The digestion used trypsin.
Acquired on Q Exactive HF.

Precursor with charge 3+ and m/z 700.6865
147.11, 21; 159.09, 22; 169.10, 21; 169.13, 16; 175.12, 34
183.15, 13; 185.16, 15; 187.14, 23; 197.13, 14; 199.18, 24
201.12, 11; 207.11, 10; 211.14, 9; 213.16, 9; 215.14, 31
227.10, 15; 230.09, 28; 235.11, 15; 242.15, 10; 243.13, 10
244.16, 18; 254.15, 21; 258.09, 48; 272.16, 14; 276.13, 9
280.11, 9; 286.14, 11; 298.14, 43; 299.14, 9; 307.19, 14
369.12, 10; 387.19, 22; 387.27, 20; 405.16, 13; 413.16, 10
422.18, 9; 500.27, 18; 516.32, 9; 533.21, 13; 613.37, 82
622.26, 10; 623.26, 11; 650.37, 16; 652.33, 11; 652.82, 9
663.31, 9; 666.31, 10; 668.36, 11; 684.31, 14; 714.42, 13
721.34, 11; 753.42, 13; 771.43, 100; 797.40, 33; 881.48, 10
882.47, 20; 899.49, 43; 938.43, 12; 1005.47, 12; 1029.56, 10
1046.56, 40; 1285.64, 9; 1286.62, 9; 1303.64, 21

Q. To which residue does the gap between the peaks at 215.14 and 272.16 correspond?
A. The gap is 57.02, which matches glycine (G), residue mass 57.02.

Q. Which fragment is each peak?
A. y_1 at 175.12, y_3 at 387.27, y_4 at 516.32, y_5 at 613.37, y_5^2 at 307.19, y_7 at 771.43, y_8 at 899.49, y_9 at 1046.56, y_11 at 1303.64, y_11^2 at 652.33, b_2 at 215.14, b_3 at 272.16, b_5 at 500.27, b_7 at 668.36, b_8 at 797.40, y_7-H2O at 753.42, y_8-H2O at 881.48, y_8-NH3 at 882.47, y_11-H2O at 1285.64, y_11-NH3 at 1286.62, b_2-H2O at 197.13, b_3-H2O at 254.15, a_2 at 187.14, a_3 at 244.16, int PA at 169.10, int LV-CO at 185.16, int LV at 213.16, int EP at 227.10, int PC(cam)-CO at 230.09, int EL at 243.13, int PC(cam) at 258.09, int FQ at 276.13, int GLD at 286.14, int PAE at 298.14, int TGLD at 387.19, int PC(cam)F at 405.16, int PC(cam)FQ at 533.21

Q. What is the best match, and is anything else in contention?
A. ITGLDPAEPC(cam)FQGTPELVR, firm

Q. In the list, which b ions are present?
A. b2, b3, b5, b7 and b8.

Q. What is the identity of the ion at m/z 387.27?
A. What appears at m/z 387.27 is y_3, namely the last 3 residues (LVR), charge 1+.

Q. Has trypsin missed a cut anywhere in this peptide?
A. No, none.